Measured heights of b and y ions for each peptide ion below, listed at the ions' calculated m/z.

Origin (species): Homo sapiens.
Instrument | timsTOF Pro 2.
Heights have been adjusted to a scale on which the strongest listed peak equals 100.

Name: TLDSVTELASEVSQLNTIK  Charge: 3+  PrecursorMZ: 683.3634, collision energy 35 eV
1118.605 (100%) = y10; 746.357 (98%) = b7; 330.166 (94%) = b3; 475.287 (85%) = y4; 1031.573 (75%) = y9; 803.462 (71%) = y7; 588.372 (70%) = y5; 902.531 (62%) = y8;
859.441 (61%) = b8; 716.430 (17%) = y6

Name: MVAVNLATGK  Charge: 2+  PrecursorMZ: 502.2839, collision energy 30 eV
302.153 (100%) = b3; 773.452 (62%) = y8; 489.303 (62%) = y5; 872.520 (51%) = y9; 376.219 (50%) = y4; 305.182 (48%) = y3; 699.386 (47%) = b7; 515.265 (45%) = b5;
231.116 (41%) = b2; 628.349 (40%) = b6; 603.346 (39%) = y6; 702.414 (32%) = y7; 401.222 (18%) = b4

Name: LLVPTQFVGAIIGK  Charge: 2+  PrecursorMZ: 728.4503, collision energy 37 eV
1130.657 (100%) = y11; 558.361 (95%) = y6; 317.218 (72%) = y3; 227.175 (67%) = b2; 524.344 (51%) = b5; 657.429 (43%) = y7; 804.498 (42%) = y8; 423.297 (42%) = b4;
932.556 (41%) = y9; 326.244 (40%) = b3; 430.302 (39%) = y4; 1229.725 (38%) = y12; 1026.598 (20%) = b10

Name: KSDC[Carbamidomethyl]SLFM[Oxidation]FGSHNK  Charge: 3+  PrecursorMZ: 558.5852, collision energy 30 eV
548.766 (100%) = y9^2; 689.337 (64%) = y6; 838.376 (63%) = b7; 542.268 (48%) = y5; 578.224 (45%) = b5; 836.372 (40%) = y7; 691.308 (36%) = b6; 1183.556 (6%) = y10

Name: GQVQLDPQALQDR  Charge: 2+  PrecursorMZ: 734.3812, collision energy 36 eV
827.437 (100%) = y7; 531.289 (55%) = y4; 413.214 (52%) = b4; 526.298 (52%) = b5; 1055.548 (47%) = y9; 641.325 (44%) = b6; 942.464 (43%) = y8; 290.146 (41%) = y2;
602.326 (36%) = y5; 285.156 (36%) = b3; 1282.675 (28%) = y11; 937.474 (28%) = b9; 1183.607 (20%) = y10; 866.437 (19%) = b8; 418.204 (16%) = y3

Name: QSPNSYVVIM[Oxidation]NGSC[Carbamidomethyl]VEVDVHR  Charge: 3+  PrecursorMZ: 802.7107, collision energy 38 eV
216.098 (100%) = b2; 946.953 (84%) = y16^2; 1100.515 (73%) = y9; 526.273 (69%) = y4; 815.887 (62%) = y14^2; 853.453 (61%) = y7; 1157.537 (51%) = y10; 514.226 (51%) = b5;
625.342 (49%) = y5; 1013.483 (32%) = y8

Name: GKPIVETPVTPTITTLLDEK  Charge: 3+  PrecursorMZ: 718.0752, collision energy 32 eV
667.390 (100%) = b13^2; 511.798 (90%) = b10^2; 616.343 (89%) = y11^2; 565.819 (83%) = y10^2; 411.740 (64%) = b8^2; 714.403 (63%) = y13^2; 495.329 (61%) = b5; 624.372 (61%) = b6;
824.980 (59%) = b16^2; 391.182 (54%) = y3; 1022.588 (54%) = b10; 819.446 (44%) = y7; 1033.578 (41%) = y9; 617.350 (41%) = y5; 921.540 (40%) = b9; 1130.630 (39%) = y10;
718.398 (37%) = y6; 504.266 (36%) = y4; 396.261 (33%) = b4; 725.419 (28%) = b7; 932.530 (27%) = y8; 1220.688 (17%) = b12

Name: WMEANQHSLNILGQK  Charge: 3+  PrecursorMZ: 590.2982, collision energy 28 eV
726.384 (100%) = y13^2; 505.293 (85%) = y9^2; 569.322 (81%) = y10^2; 449.187 (80%) = b7^2; 661.862 (77%) = y12^2; 626.344 (76%) = y11^2; 791.904 (69%) = y14^2; 445.277 (68%) = y4;
1137.637 (50%) = y10; 785.488 (38%) = y7; 447.170 (37%) = b3; 672.404 (33%) = y6; 747.862 (33%) = b13^2; 332.193 (32%) = y3; 872.520 (28%) = y8

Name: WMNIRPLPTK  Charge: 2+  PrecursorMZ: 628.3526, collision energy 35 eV
701.355 (100%) = b5; 345.213 (99%) = y3; 555.350 (68%) = y5; 911.492 (59%) = b7; 938.578 (58%) = y8; 432.170 (55%) = b3; 711.451 (43%) = y6; 824.535 (17%) = y7;
1069.619 (17%) = y9; 798.408 (16%) = b6

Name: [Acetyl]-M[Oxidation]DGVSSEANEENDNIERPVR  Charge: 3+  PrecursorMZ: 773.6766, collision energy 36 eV
778.377 (100%) = y13^2; 929.930 (96%) = y16^2; 362.102 (93%) = b3; 305.080 (72%) = b2; 1007.975 (62%) = y18^2; 886.414 (56%) = y15^2; 1112.581 (52%) = y9; 548.202 (44%) = b5;
461.170 (40%) = b4; 621.315 (39%) = y10^2; 842.898 (38%) = y14^2; 371.240 (35%) = y3; 979.464 (31%) = y17^2; 742.858 (30%) = y12^2; 883.511 (28%) = y7; 1065.488 (27%) = y19^2;
527.341 (26%) = y4; 556.794 (16%) = y9^2

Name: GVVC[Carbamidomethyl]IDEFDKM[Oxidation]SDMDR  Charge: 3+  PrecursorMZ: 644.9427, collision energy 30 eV
580.739 (100%) = y9^2; 759.316 (92%) = y12^2; 839.331 (86%) = y13^2; 623.245 (81%) = y5; 256.166 (74%) = b3; 702.774 (71%) = y11^2; 416.196 (69%) = b4; 888.865 (68%) = y14^2;
644.307 (64%) = b6; 529.280 (49%) = b5; 770.281 (37%) = y6; 1013.403 (34%) = y8; 1035.445 (33%) = b9; 898.376 (29%) = y7; 536.213 (19%) = y4

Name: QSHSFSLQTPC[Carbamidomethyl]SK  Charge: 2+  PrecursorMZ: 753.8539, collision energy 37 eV
491.228 (100%) = y4; 1154.551 (81%) = y10; 587.257 (79%) = b5; 1273.563 (72%) = b11; 394.175 (61%) = y3; 592.276 (57%) = y5; 720.334 (47%) = y6; 915.432 (38%) = b8

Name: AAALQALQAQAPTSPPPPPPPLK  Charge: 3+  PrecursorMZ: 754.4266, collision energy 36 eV
1037.574 (100%) = b11; 747.919 (80%) = y15^2; 526.298 (72%) = b6; 612.853 (71%) = y12^2; 1224.699 (62%) = y12; 1235.674 (57%) = b13; 838.478 (51%) = b9; 745.461 (46%) = y7;
1127.646 (46%) = y11